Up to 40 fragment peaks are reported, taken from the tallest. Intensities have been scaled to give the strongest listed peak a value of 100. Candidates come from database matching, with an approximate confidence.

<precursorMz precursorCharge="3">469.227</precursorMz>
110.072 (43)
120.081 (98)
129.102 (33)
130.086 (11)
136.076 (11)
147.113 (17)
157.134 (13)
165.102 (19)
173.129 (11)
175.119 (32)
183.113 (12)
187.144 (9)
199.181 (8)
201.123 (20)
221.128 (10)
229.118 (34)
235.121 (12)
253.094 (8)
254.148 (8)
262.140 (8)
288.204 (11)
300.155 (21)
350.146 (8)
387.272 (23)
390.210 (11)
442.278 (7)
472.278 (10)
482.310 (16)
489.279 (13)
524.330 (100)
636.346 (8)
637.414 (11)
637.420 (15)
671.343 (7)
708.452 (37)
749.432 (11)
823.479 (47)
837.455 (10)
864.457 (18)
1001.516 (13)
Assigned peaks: 175.119 y1 +R | 390.210 y3 +NT | 489.279 y4 +V | 636.346 y5 +F | 749.432 y6 +L | 864.457 y7 +D | 1001.516 y8 +H | 350.146 internal PHD | 110.072 Imm-H | 120.081 Imm-F
Call: FC(+57.02)PHDLFVNTR [0.99]
Mods: carbamidomethylation on C2; Calculated mass: 1404.6609 Da; Matched intensity: 31%; Bonds covered: 7 of 10; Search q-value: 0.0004; Order not shown by the fragments: F1-P3, N9-T10

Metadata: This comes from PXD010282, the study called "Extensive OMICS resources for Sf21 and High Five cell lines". Species listed for the study: Spodoptera frugiperda and Trichoplusia ni. The sample: strain: Sf21; material: cells; extract: tryptic peptides, high pH reversed-phase prefractionated; method: MaxQuant Andromeda peak list, HCD FTMS. Cleavage enzyme: trypsin. Fragments with a clear isotope pattern were recalculated as singly charged ions.